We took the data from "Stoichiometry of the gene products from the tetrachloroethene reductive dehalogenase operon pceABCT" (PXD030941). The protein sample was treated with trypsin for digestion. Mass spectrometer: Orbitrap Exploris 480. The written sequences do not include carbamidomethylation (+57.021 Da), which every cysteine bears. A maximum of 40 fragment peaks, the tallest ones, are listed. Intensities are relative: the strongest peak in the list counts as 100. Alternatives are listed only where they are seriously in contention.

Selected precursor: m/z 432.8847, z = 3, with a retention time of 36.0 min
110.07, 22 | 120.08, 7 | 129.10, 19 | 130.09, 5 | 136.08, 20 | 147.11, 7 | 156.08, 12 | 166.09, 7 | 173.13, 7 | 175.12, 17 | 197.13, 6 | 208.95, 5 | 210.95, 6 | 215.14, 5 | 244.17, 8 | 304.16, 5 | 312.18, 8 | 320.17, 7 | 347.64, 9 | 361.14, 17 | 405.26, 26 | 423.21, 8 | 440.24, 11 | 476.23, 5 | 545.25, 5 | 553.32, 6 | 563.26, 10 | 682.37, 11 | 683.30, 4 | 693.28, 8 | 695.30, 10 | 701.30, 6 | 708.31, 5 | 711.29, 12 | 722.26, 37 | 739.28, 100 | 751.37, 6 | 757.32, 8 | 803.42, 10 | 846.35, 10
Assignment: EINHSYLQHR
Conf.: almost certain, 99%
Modifications: none; Molecular formula: C56H85N19O17; Precursor error: -3.7 ppm; Explained intensity: 25%; Backbone bonds with an ion: 5 of 9; Order taken from the database: E1-H4, S5-Y6
Peak annotations:
110.07, 22 imm H | 120.08, 7 ? | 129.10, 19 ? | 130.09, 5 ? | 136.08, 20 imm Y | 147.11, 7 ? | 156.08, 12 ? | 166.09, 7 ? | 173.13, 7 ? | 175.12, 17 y_1 | 197.13, 6 ? | 208.95, 5 ? | 210.95, 6 ? | 215.14, 5 a_2 | 244.17, 8 ? | 304.16, 5 ? | 312.18, 8 y_2 | 320.17, 7 ? | 347.64, 9 ? | 361.14, 17 ? | 405.26, 26 ? | 423.21, 8 y_3-NH3 | 440.24, 11 y_3 | 476.23, 5 b_4-H2O | 545.25, 5 ? | 553.32, 6 y_4 | 563.26, 10 b_5-H2O | 682.37, 11 ? | 683.30, 4 ? | 693.28, 8 ? | 695.30, 10 ? | 701.30, 6 ? | 708.31, 5 ? | 711.29, 12 ? | 722.26, 37 ? | 739.28, 100 ? | 751.37, 6 ? | 757.32, 8 ? | 803.42, 10 y_6 | 846.35, 10 ?